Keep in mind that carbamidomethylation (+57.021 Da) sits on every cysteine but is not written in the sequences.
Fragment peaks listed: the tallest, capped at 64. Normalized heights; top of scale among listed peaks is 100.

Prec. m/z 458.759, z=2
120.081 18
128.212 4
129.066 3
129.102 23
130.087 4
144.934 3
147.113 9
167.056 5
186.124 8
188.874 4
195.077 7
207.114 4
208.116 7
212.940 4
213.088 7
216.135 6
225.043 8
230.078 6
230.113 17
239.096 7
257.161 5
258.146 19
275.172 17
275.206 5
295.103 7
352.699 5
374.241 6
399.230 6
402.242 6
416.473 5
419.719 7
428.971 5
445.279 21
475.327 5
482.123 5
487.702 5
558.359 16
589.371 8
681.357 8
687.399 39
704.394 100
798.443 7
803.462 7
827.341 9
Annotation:
y_1 +K: 147.113
y_2 +Q: 275.172
y_3 +V: 374.241
y_4 +A: 445.279
y_5 +I: 558.359
y_6 +E: 687.399
b_2 +TQ: 230.113
y_1-H2O: 129.102
y_1-NH3: 130.087
y_2-H2O: 257.161
y_2-NH3: 258.146
y_7-NH3: 798.443
y_7-H2O^2: 399.230
b_2-NH3: 213.088
Sequence: TQEIAVQK
Estimated confidence: possible, 60%
Next best: TQELAVQK (possible, 40%)
Observed mass: 915.503 Da

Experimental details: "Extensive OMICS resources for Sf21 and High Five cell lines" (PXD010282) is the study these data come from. The study covers Spodoptera frugiperda and Trichoplusia ni. Conditions of this sample: strain: High Five; material: cells; extract: tryptic peptides, high pH reversed-phase prefractionated; method: MaxQuant Andromeda peak list, HCD FTMS. Protease for the digest: trypsin. Note that fragments of known charge are reported as if singly charged.